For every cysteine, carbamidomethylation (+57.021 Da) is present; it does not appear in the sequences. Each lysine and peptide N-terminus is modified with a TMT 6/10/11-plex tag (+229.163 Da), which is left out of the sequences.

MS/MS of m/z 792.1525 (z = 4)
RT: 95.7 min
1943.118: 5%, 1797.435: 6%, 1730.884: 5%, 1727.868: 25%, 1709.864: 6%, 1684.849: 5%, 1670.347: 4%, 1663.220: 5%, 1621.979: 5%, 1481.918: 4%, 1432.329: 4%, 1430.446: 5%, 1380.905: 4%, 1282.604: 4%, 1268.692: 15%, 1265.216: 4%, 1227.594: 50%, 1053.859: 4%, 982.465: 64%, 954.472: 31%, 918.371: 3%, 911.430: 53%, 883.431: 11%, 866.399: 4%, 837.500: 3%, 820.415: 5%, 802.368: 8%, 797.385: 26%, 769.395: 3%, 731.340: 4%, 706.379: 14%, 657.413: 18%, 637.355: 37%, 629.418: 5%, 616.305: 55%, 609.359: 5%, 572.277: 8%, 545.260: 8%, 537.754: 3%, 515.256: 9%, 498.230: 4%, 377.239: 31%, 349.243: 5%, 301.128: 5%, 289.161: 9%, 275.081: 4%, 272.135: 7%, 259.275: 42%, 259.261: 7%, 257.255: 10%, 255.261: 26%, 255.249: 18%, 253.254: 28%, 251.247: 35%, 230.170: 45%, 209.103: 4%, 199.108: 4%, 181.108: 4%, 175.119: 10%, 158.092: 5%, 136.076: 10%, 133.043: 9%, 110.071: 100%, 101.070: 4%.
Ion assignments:
mz,ion
175.119,y1
289.161,y2
515.256,y4
616.305,y5
802.368,y7
1227.594,y11
377.239,b1
637.355,b3
797.385,b4
911.430,b5
982.465,b6
158.092,y1-NH3
272.135,y2-NH3
498.230,y4-NH3
883.431,y8-H2O
349.243,a1
609.359,a3
769.395,a4
954.472,a6
181.108,int(AH-CO)
199.108,int(PT)
209.103,int(AH)
275.081,int(CN)
301.128,int(HY)
657.413,int(PTTK)
101.070,imm. Q
110.071,imm. H
133.043,imm. C(cam)
136.076,imm. Y
230.170,tag ion
Sequence: FPYCNAHYPTTKPTQVADTPENR (99%)
Monoisotopic mass: 3164.5755 Da
Precursor error: +1.7 ppm
Bonds covered: 11 of 22
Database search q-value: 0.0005
Precursor neutral mass: 3164.581 Da
Residues the ladder does not order: P2-Y3, H7-K12, P13-V16, A17-D18, P20-E21

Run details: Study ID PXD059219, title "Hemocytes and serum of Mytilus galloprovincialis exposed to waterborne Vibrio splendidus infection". The sample is from Mytilus galloprovincialis. Conditions of this sample: run type: fraction series; material: hemocytes; tmt mix: 5 control and 5 Vibrio splendidus infected pools; fraction: high pH fraction 6. The protease used was trypsin. Run on LTQ Orbitrap Elite.